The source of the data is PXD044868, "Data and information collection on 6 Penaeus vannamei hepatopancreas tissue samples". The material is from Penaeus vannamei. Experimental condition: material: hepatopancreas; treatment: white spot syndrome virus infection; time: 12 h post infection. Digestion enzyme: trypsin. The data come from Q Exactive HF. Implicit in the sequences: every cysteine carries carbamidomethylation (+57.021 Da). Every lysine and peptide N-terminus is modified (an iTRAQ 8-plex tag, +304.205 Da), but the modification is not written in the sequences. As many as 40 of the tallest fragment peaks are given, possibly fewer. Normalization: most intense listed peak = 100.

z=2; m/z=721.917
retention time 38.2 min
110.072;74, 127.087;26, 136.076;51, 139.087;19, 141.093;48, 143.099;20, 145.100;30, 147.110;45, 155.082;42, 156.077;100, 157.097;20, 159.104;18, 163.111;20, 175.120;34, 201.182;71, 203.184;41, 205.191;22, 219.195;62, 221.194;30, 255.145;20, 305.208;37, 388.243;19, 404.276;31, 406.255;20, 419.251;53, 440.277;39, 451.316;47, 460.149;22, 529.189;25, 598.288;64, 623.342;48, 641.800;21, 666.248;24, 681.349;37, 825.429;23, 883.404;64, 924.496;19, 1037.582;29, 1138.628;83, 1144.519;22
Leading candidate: TIVYQVYPR [fairly high]
Formula: C61[13C]7H107N16[15N]O17
Monoisotopic mass: 1441.8236 Da
Intensity explained: 12%
Backbone bonds with an ion: 4 of 8
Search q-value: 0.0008
Protein: alpha-glucosidase (C7M84_010198, A0A3R7M490)
Residues: 44-52
Taxon: Penaeus vannamei
Observed mass: 1441.819 Da
Order taken from the database: Y4-P8
Peak assignments:
Y immonium: 136.08
y(1): 175.12
y(8): 1037.58
y(6): 825.43
y(2)-17: 255.15
y(7): 924.50